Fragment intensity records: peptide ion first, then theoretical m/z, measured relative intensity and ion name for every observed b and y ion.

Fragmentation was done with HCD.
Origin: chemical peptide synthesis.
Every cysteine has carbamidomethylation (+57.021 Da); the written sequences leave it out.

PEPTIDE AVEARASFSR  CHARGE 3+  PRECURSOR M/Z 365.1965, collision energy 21
171.113	6	b2
397.717	11	y7(2+)
462.238	100	y8(2+)
511.773	12	y9(2+)

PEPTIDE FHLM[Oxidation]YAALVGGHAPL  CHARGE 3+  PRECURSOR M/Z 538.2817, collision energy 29
132.102	5	y1
229.155	27	y2
273.131	2	b4(2+)
285.135	6	b2
300.192	7	y3
325.685	23	y7(2+)
354.662	4	b5(2+)
382.227	4	y8(2+)
390.181	24	b6(2+)
398.219	7	b3
425.699	21	b7(2+)
437.251	5	y4
482.241	5	b8(2+)
494.272	8	y5
545.254	17	b4
551.294	80	y6
650.362	48	y7
657.327	5	b12(2+)
692.845	8	b13(2+)
708.317	27	b5
733.385	2	y14(2+)
763.446	13	y8
779.354	26	b6
834.483	12	y9
850.392	100	b7
963.476	46	b8

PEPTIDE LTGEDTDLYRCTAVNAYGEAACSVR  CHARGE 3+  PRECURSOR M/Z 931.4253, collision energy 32
175.119	21	y1
215.139	31	b2
274.187	20	y2
361.219	8	y3
401.203	5	b4
516.230	3	b5
521.250	9	y4
592.287	21	y5
599.269	4	y11(2+)
663.324	42	y6
713.319	3	b12(2+)
732.305	6	b7
748.838	4	b13(2+)
792.367	18	y7
798.372	3	b14(2+)
849.388	100	y8
855.394	4	b15(2+)
890.912	8	b16(2+)
892.912	8	y16(2+)
974.444	7	y17(2+)
1012.452	74	y9
1030.986	18	y18(2+)
1065.476	3	b19(2+)
1083.489	35	y10
1088.499	10	y19(2+)
1139.023	17	y20(2+)
1164.553	6	b10
1196.536	17	y21(2+)
1197.532	66	y11
1289.568	46	y23(2+)
1296.600	13	y12
1340.092	11	y24(2+)
1367.637	6	y13
1425.631	5	b12
1468.685	5	y14
1496.669	9	b13
1595.737	6	b14
1709.780	3	b15

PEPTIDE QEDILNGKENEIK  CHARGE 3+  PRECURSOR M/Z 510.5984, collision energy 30
147.113	36	y1
258.108	7	b2
260.197	45	y2
373.135	8	b3
380.714	5	y6(2+)
409.224	21	y7(2+)
466.246	59	y8(2+)
503.282	9	y4
522.788	100	y9(2+)
579.330	23	y10(2+)
632.325	28	y5
636.843	45	y11(2+)
701.365	9	y12(2+)
760.420	6	y6
817.441	28	y7
898.463	6	b8
931.484	25	y8
1044.568	7	y9

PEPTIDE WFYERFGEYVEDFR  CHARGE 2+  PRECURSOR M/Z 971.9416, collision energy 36
175.119	16	y1
322.187	100	y2
334.155	7	b2
437.214	5	y3
497.218	3	b3
566.257	2	y4
659.315	3	y10(2+)
665.325	2	y5
782.362	5	b5
828.389	4	y6
957.431	2	y7
1014.453	7	y8
1115.495	7	b8
1161.521	7	y9
1278.558	2	b9
1506.669	3	b11
1621.696	14	b12

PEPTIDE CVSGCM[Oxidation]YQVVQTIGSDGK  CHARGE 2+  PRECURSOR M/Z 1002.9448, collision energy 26
204.134	9	y2
260.106	26	b2
319.161	8	y3
347.138	12	b3
406.193	11	y4
463.215	100	y5
576.299	13	y6
677.346	58	y7
805.405	74	y8
873.395	42	y16(2+)
904.473	38	y9
1101.416	27	b9
1131.600	27	y11
1200.485	29	b10
1328.543	10	b11
1542.675	9	b13

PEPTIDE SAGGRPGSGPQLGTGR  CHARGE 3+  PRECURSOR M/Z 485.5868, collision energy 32
159.076	15	b2
175.119	2	y1
215.114	1	b5(2+)
333.188	2	y3
364.706	3	y7(2+)
390.210	26	y4
412.704	1	b10(2+)
429.220	3	b5
476.733	3	b11(2+)
503.294	19	y5
513.770	3	y11(2+)
583.295	1	b7
620.331	4	y13(2+)
631.352	6	y6
640.821	9	b15(2+)
648.842	100	y14(2+)
670.327	2	b8
684.361	14	y15(2+)
727.348	11	b9
952.460	5	b11
1026.533	4	y11

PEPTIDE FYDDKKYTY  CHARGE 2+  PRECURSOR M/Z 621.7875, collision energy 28
182.081	28	y1
311.139	32	b2
409.208	7	y6(2+)
426.166	13	b3
466.722	23	y7(2+)
480.727	6	b7(2+)
531.251	29	b8(2+)
541.193	10	b4
548.253	67	y8(2+)
574.287	17	y4
669.288	5	b5
702.382	22	y5
797.383	10	b6
817.409	29	y6
932.436	100	y7
960.446	20	b7
1061.494	9	b8
1095.499	24	y8

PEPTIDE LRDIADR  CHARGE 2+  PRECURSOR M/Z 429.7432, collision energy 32
175.119	100	y1
270.192	8	b2
290.146	3	y2
361.183	9	y3
373.201	7	y6(2+)
385.219	15	b3
474.267	19	y4
498.303	7	b4
569.341	12	b5
589.294	37	y5
684.367	73	b6

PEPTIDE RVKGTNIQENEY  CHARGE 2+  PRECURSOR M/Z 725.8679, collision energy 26
182.081	4	y1
256.177	8	b2
311.124	5	y2
384.272	10	b3
425.167	9	y3
449.267	5	b8(2+)
513.788	13	b9(2+)
542.341	3	b5
554.209	5	y4
570.810	32	b10(2+)
635.331	100	b11(2+)
656.384	6	b6
682.268	7	y5
769.468	18	b7
897.526	20	b8
1026.569	16	b9
1067.464	1	y9
1140.612	6	b10
1195.559	2	y10
1269.655	1	b11

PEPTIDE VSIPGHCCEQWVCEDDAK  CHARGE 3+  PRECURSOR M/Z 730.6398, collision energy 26
147.113	2	y1
187.108	11	b2
218.150	7	y2
333.177	2	y3
418.676	4	y7(2+)
448.204	2	y4
575.745	3	y9(2+)
577.246	5	y5
584.747	9	b10(2+)
677.787	8	b11(2+)
737.277	35	y6
836.345	21	y7
868.827	2	y13(2+)
945.864	100	y15(2+)
1002.406	12	y16(2+)
1022.425	14	y8
1040.429	3	b9
1045.922	8	y17(2+)
1150.483	2	y9
1168.487	8	b10

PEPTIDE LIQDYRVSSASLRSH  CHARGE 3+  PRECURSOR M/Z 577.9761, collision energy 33
156.077	5	y1
227.175	8	b2
243.109	1	y2
300.167	1	y5(2+)
512.294	2	y4
550.302	2	y10(2+)
599.326	4	y5
631.834	39	y11(2+)
670.363	2	y6
689.347	21	y12(2+)
753.376	100	y13(2+)
757.395	3	y7
809.918	16	y14(2+)
844.427	3	y8
943.496	1	y9

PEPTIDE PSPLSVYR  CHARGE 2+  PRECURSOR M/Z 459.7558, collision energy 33
175.119	14	y1
185.092	30	b2
338.182	5	y2
367.713	39	y6(2+)
411.229	3	y7(2+)
437.251	9	y3
524.283	86	y4
637.367	49	y5
734.420	100	y6
821.452	36	y7